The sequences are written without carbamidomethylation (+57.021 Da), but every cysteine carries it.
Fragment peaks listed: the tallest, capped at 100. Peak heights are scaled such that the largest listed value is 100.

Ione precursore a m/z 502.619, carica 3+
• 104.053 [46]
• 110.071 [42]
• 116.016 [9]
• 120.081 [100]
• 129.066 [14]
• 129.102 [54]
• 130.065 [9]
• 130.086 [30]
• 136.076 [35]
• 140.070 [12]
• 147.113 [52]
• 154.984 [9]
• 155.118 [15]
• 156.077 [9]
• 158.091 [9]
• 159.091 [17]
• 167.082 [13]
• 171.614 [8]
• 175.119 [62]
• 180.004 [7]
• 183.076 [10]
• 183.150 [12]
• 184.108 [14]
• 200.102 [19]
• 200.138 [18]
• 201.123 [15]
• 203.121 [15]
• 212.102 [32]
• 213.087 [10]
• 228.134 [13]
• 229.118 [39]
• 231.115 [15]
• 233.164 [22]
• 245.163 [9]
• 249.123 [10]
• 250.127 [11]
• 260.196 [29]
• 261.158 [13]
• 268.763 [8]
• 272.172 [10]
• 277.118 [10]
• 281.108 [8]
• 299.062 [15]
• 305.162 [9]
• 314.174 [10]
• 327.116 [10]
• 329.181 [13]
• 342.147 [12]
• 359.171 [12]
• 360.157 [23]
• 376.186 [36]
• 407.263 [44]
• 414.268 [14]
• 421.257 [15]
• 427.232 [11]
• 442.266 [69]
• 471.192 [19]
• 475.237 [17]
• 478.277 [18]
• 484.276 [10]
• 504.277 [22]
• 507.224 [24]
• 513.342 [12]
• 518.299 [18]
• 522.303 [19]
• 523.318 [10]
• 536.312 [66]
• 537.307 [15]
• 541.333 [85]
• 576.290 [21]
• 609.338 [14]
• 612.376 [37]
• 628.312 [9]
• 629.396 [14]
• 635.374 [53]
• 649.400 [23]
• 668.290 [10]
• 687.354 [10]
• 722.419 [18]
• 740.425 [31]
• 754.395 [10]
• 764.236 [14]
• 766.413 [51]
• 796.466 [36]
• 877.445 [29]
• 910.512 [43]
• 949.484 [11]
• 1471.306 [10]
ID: KAELVAQMVEFIK
Reliability: 99%
Also possible: -
Modifications: none; Elemental formula: C69H116N16O19S; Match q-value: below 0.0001; Measured neutral mass: 1504.835 Da
Annotation: 147.113 (y(1)); 260.196 (y(2)); 407.263 (y(3)); 536.312 (y(4)); 635.374 (y(5)); 766.413 (y(6)); 200.138 (b(2)); 329.181 (b(3)); 442.266 (b(4)); 541.333 (b(5)); 612.376 (b(6)); 740.425 (b(7)); 129.102 (y(1)-H2O); 130.086 (y(1)-NH3); 518.299 (y(4)-H2O); 877.445 (y(7)-NH3); 523.318 (b(5)-H2O); 722.419 (b(7)-H2O); 427.232 (b(8)-H2O++); 414.268 (a(4)); 513.342 (a(5)); 200.102 (internal-AQ); 201.123 (internal-VE-CO); 203.121 (internal-MV-CO); 229.118 (internal-VE); 231.115 (internal-MV); 233.164 (internal-FI-CO); 249.123 (internal-EF-CO); 261.158 (internal-FI); 277.118 (internal-EF); 342.147 (internal-MVE-H2O); 359.171 (internal-QMV); 360.157 (internal-MVE); 376.186 (internal-VEF); 507.224 (internal-MVEF); 104.053 (imm. M); 120.081 (imm. F)

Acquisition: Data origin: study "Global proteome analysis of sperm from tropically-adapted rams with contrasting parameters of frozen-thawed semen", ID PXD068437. Derived from Ovis aries. Digested with trypsin. Mass spectrometer used: Q Exactive Plus.